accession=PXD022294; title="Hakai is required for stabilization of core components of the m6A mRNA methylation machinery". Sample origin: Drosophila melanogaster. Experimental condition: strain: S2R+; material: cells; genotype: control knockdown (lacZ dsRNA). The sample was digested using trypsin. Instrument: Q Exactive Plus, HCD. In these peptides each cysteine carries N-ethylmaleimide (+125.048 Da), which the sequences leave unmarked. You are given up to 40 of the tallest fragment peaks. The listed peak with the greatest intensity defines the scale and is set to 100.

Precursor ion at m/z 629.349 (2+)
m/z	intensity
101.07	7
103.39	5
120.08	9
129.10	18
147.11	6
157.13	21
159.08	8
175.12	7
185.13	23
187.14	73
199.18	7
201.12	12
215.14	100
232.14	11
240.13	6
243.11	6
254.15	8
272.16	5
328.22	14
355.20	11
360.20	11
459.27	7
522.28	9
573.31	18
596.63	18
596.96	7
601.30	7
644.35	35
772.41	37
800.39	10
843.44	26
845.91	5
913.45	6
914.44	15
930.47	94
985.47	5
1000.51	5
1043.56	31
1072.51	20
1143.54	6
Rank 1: TLISAQANVQGR, probability 99%
Modified residues: none
Chemical formula: C52H92N18O18
Matched intensity: 71%
Cleavages seen: 10 of 11
Species: Drosophila melanogaster
Precursor neutral mass: 1256.683 Da
Residues the ladder does not order: T1-L2
Marked peaks:
* 101.07 = immonium Q
* 159.08 = int(SA)
* 175.12 = y1
* 187.14 = a2
* 201.12 = int(IS)
* 215.14 = b2
* 232.14 = y2
* 254.15 = int(ISA-H2O)
* 272.16 = int(ISA)
* 328.22 = b3
* 360.20 = y3
* 459.27 = y4
* 522.28 = y10++
* 573.31 = y5
* 644.35 = y6
* 772.41 = y7
* 843.44 = y8
* 913.45 = y9-NH3
* 930.47 = y9
* 1043.56 = y10